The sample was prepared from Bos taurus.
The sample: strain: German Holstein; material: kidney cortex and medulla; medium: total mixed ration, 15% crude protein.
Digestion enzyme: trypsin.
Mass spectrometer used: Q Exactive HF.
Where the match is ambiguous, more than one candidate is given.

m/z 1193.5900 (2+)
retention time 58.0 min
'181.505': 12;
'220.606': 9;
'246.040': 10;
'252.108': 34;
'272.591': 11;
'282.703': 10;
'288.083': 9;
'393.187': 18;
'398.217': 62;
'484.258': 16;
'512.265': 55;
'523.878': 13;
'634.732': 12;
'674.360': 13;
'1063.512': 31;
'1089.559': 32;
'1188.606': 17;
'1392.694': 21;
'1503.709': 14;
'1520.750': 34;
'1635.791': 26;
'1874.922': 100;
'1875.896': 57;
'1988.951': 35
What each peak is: int(HN) = 252.108; b3 = 398.217; b4 = 512.265; y6 = 674.360; y20²⁺ = 1063.512; y10 = 1089.559; y11 = 1188.606; y13 = 1392.694; y14-NH3 = 1503.709; y14 = 1520.750; y15 = 1635.791; y18 = 1874.922; y19 = 1988.951
Call: FLHNPAADQGFVGC[Propionamide]ALGSNIQR (90%)
Mods: propionamide on C14
Calculated mass: 2385.1648 Da
Precursor error: +0.3 ppm
Matched intensity: 73%
Bonds covered: 9 of 21
Protein match: Methanethiol oxidase (SELENBP1, Q2KJ32)
Location: 255-276
Taxon: Bos taurus
Neutral mass: 2385.165 Da